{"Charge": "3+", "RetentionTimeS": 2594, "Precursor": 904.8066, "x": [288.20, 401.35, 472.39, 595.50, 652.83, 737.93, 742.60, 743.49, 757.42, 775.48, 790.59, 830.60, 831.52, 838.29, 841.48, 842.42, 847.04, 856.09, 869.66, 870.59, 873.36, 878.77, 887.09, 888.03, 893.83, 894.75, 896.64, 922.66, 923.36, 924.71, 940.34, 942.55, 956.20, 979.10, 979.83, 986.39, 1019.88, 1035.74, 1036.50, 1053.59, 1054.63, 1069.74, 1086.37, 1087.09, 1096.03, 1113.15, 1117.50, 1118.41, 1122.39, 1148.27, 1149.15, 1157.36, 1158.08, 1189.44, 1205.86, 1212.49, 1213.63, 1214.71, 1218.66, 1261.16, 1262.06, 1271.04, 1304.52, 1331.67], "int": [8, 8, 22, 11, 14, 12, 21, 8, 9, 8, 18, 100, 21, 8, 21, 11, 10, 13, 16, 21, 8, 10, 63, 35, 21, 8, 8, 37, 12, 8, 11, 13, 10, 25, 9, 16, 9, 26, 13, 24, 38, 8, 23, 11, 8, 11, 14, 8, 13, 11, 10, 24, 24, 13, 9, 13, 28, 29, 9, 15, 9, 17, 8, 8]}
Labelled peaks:
775.48: y7
1189.44: y11
595.50: y11 2+
1304.52: y12
652.83: y12 2+
737.93: y14 2+
830.60: y16 2+
887.09: y17 2+
922.66: y18 2+
979.10: y19 2+
1035.74: y20 2+
869.66: b8
940.34: b9
1053.59: b10
757.42: y7-H2O
841.48: a8
Matches:
- IDVDTVILAIGQGIDPEGMDGLELTK (0.45)
- IDVDTVILAIGQGIDPEGMDGIELTK (0.45)
The sequence fits with Ile and with Leu.
Measured neutral mass: 2711.398 Da

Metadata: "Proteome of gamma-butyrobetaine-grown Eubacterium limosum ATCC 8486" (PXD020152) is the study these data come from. Organism: Eubacterium limosum. Sample details: strain: ATCC 8486; genome: CP019962.1; material: cells; treatment: gamma-butyrobetaine as growth substrate; dose: 50 mM; medium: defined anaerobic low salt medium. The digesting enzyme was trypsin. For these measurements the instrument was Orbitrap Fusion. Expect fragment mass errors of up to 0.5 m/z.